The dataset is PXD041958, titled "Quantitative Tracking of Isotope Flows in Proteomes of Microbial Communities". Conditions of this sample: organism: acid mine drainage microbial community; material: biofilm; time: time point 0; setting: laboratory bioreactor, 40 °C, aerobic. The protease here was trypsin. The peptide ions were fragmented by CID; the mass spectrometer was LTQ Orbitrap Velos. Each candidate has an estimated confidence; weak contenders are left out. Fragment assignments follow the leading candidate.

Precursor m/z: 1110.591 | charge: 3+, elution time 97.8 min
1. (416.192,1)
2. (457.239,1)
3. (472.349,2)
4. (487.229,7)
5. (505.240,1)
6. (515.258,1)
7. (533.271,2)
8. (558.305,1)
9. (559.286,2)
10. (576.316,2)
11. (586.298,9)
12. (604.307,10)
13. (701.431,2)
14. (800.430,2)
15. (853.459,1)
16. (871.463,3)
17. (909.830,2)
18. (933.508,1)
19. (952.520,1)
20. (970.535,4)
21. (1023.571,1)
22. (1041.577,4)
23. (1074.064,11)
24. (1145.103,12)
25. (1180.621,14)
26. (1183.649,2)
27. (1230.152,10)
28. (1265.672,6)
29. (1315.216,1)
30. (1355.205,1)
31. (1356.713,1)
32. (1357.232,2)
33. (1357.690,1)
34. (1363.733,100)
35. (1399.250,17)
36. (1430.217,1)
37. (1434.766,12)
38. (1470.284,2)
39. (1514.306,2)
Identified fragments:
y4 472.349
b6-H2O 515.258
b6 533.271
a7 576.316
b7-H2O 586.298
b7 604.307
b9 800.430
b10-H2O 853.459
b10 871.463
b11-H2O 952.520
b11 970.535
b12-H2O 1023.571
b12 1041.577
y21^2 1074.064
y23^2 1145.103
y24^2 1180.621
b14 1183.649
y25^2 1230.152
y26^2 1265.672
y27^2 1315.216
y28^2 1363.733
y29^2 1399.250
y30^2 1434.766
y31^2 1470.284
ID: FGVSAAAPVAVAAAPAATAAAAATEEKTEFDVILK
Probability: 0.90
Modified residues: none | Elemental formula: C150H241N37O48 | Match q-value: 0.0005 | Observed mass: 3328.751 Da